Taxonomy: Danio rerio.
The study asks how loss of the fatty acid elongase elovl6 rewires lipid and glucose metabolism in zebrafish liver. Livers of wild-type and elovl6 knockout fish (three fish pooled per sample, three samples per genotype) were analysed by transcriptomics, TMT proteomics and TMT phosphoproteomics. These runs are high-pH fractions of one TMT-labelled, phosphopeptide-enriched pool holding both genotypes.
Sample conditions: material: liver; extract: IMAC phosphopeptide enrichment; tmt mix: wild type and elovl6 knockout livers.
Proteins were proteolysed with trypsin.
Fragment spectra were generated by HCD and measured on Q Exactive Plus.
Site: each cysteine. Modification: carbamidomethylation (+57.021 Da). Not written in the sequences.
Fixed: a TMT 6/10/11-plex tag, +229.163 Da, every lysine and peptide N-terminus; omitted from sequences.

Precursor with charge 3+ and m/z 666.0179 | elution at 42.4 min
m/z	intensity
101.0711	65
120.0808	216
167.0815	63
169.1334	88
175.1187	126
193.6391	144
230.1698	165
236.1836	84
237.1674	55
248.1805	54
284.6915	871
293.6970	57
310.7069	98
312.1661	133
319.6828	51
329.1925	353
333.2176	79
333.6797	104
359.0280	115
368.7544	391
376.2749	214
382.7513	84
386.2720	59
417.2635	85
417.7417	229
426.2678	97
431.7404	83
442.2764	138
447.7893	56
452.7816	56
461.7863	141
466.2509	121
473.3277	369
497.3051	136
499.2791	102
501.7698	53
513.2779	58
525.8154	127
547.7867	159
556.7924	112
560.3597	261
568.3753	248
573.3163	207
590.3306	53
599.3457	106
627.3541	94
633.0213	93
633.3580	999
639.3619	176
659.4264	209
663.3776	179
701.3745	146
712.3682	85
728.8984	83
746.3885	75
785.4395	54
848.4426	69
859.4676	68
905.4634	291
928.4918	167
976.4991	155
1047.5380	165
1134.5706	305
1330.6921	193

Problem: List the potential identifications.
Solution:
1. RIS(+79.97)PVSAAGFQMLPGR (high)

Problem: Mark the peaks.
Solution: 175.1187 = y1, 329.1925 = y3, 442.2764 = y4, 573.3163 = y5, 701.3745 = y6, 848.4426 = y7, 905.4634 = y8, 976.4991 = y9, 1047.5380 = y10, 1134.5706 = y11, 1330.6921 = y13, 386.2720 = b1, 193.6391 = b1^2, 333.6797 = b3^2, 431.7404 = b5^2, 712.3682 = b11^2, 312.1661 = y3-17, 568.3753 = b3-98, 284.6915 = b3-98^2, 333.2176 = b4-98^2, 382.7513 = b5-98^2, 426.2678 = b6-98^2, 466.2509 = b6-18^2, 461.7863 = b7-98^2, 501.7698 = b7-18^2, 497.3051 = b8-98^2, 525.8154 = b9-98^2, 599.3457 = b10-98^2, 663.3776 = b11-98^2, 728.8984 = b12-98^2, 785.4395 = b13-98^2, 633.3580 = precursor-98^3, 101.0711 = Q immonium, 120.0808 = F immonium, 230.1698 = whole tag

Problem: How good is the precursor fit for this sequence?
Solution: The calculated m/z equals 666.0182; accordingly, the error equals -0.5 ppm.

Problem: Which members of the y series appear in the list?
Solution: y1, y3, y4, y5, y6, y7, y8, y9, y10, y11 and y13.

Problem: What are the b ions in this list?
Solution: b1, b3, b5 and b11.

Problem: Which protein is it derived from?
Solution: RNA-binding motif protein 10 (rbm10, F1R9N7), residues 870 to 885.